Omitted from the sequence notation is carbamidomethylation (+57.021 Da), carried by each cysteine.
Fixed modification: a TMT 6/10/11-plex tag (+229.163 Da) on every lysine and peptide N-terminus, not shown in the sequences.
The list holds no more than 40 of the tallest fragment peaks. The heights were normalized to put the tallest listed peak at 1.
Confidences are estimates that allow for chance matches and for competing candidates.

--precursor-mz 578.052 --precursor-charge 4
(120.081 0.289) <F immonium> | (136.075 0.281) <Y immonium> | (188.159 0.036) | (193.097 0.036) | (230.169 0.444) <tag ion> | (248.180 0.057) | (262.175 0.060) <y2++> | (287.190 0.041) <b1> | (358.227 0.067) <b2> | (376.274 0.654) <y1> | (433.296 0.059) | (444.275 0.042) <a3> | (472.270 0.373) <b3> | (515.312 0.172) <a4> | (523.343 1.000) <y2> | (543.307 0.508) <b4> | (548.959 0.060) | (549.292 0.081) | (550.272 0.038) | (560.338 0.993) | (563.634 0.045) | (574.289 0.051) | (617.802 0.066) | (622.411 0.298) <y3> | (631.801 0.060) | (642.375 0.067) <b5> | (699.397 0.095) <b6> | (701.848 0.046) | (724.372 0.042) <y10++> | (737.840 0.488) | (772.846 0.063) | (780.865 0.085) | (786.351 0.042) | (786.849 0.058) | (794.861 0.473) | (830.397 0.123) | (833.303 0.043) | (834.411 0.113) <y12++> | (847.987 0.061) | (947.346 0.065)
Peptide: GANAVGYTNYPDNVVFK plus a sodium ion in place of a proton (+21.982 Da), site not determined
Certainty: 90%
Competing matches: none in contention
Observed mass: 2308.179 Da

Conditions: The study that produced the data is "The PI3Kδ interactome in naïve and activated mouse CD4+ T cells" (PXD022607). Organism of origin: Mus musculus. Sample conditions: material: CD4+ T cell blasts; extract: streptavidin affinity purification; mixed: p110δ-AviTag vs control pull-down, unstimulated vs TCR-stimulated. Proteins were proteolysed with trypsin. Note that the data were acquired on Q Exactive Plus with HCD fragmentation.